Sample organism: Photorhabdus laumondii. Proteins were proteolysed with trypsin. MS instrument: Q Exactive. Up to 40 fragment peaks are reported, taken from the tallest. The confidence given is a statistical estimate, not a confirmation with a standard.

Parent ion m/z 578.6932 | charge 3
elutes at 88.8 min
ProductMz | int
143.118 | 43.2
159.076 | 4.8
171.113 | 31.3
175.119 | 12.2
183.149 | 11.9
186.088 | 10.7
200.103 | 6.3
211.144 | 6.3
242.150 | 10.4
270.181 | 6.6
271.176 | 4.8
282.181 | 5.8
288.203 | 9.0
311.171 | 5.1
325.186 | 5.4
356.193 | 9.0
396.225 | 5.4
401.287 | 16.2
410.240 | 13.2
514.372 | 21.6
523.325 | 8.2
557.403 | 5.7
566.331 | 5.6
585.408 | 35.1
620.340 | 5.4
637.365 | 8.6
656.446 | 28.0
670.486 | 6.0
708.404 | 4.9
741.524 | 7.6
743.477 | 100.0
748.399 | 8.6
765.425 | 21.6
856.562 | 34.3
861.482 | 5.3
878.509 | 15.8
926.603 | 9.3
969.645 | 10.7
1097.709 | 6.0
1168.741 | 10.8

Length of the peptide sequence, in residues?
The peptide is 17 residues long.

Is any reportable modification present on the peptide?
No reportable modification.

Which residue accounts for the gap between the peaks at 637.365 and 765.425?
Gap 128.060: glutamine (Q), residue mass 128.059.

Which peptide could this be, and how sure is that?
GIANPIAQILSAALLLR
Probability: 99%

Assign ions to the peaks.
* 143.118 = a2
* 159.076 = internal SA
* 171.113 = b2
* 175.119 = y1
* 183.149 = internal PI-CO
* 186.088 = internal AN
* 200.103 = internal AQ
* 211.144 = internal PI
* 242.150 = b3
* 271.176 = y2-NH3
* 282.181 = internal PIA
* 288.203 = y2
* 325.186 = internal NPI
* 356.193 = b4
* 396.225 = internal IANP
* 401.287 = y3
* 410.240 = internal PIAQ
* 514.372 = y4
* 523.325 = internal PIAQI
* 566.331 = b6
* 585.408 = y5
* 620.340 = b7-NH3
* 637.365 = b7
* 656.446 = y6
* 743.477 = y7
* 748.399 = b8-NH3
* 765.425 = b8
* 856.562 = y8
* 861.482 = b9-NH3
* 878.509 = b9
* 969.645 = y9
* 1097.709 = y10
* 1168.741 = y11